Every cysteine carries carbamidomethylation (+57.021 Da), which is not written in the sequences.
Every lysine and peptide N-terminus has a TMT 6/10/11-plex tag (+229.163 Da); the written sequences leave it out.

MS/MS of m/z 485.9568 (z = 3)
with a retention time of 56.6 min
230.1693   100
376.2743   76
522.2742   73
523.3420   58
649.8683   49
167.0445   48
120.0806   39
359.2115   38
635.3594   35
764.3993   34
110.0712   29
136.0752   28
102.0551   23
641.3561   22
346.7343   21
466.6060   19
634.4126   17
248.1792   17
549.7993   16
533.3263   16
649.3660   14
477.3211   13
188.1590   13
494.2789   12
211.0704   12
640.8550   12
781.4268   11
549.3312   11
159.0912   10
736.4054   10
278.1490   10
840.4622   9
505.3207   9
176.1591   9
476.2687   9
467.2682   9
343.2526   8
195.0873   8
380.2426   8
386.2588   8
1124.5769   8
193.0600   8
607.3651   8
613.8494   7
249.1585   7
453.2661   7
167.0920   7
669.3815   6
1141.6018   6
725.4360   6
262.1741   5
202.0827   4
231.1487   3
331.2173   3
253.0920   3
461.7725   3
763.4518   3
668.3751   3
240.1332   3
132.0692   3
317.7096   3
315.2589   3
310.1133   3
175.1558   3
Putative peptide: EYLAQVFK (highly likely)
Chemical formula: C64[13C]8H112N12[15N]2O17; Error: -3.7 ppm; Share of listed intensity explained: 47%; Bonds covered: 5 of 7; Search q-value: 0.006; Protein match: ATP synthase subunit s, mitochondrial (Dmac2l, Q9CRA7); Location: 180-187; Protein's organism: Mus musculus
Fragment annotation: cleaved tag 230.1693, y1 376.2743, b2 522.2742, y2 523.3420, Imm-F 120.0806, b1 359.2115, b3 635.3594, Imm-Y 136.0752, Imm-E 102.0551, a2 494.2789, y7 2+ 549.3312, a3 607.3651, y2 2+ 262.1741, a1 331.2173

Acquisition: The sample was taken from Mus musculus. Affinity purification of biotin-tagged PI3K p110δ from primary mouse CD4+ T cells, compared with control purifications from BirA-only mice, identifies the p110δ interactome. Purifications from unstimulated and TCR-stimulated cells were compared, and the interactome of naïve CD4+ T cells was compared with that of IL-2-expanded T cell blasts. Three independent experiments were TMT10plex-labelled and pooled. Conditions of this sample: material: CD4+ T cell blasts; extract: streptavidin affinity purification; mixed: p110δ-AviTag vs control pull-down, unstimulated vs TCR-stimulated. Enzyme: trypsin. How were the spectra acquired? On Q Exactive Plus, using HCD.